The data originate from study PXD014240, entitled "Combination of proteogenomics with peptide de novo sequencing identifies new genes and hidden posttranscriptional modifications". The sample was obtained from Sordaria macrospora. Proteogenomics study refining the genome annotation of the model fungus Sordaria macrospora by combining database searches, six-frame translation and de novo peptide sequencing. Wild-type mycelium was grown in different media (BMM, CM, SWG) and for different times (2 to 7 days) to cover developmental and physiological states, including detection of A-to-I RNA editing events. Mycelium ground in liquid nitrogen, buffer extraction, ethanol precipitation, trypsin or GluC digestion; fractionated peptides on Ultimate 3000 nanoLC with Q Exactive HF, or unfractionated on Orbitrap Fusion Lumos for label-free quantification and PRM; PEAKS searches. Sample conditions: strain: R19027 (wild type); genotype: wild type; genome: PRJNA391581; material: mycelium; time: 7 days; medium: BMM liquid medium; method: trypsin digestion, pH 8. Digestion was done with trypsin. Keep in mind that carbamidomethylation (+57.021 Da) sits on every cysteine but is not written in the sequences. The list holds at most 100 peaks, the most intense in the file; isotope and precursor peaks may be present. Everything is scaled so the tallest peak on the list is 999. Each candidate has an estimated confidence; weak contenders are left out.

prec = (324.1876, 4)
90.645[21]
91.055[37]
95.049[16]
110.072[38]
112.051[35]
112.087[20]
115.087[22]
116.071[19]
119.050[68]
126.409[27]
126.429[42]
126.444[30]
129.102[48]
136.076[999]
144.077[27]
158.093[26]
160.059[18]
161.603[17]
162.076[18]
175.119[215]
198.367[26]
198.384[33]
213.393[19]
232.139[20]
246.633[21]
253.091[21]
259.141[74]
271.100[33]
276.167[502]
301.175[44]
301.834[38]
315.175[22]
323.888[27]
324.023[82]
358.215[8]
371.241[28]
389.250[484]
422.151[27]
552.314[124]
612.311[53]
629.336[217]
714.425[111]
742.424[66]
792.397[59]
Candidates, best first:
* KRDGTALYLTR (secure)
PTMs: none | Elemental formula: C56H96N18O17 | Theoretical neutral mass: 1292.7201 Da | Error: +0.9 ppm | Share of listed intensity explained: 76% | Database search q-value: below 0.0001 | Organism: Sordaria macrospora | Measured neutral mass: 1292.721 Da
Fragment ions: 112.09 = immonium R-NH3, 136.08 = immonium Y, 158.09 = y1-NH3, 175.12 = y1, 259.14 = y2-NH3, 276.17 = y2, 315.18 = b6^2+, 371.24 = y3-H2O, 389.25 = y3, 552.31 = y4, 612.31 = b6-NH3, 629.34 = b6, 714.43 = a7, 742.42 = b7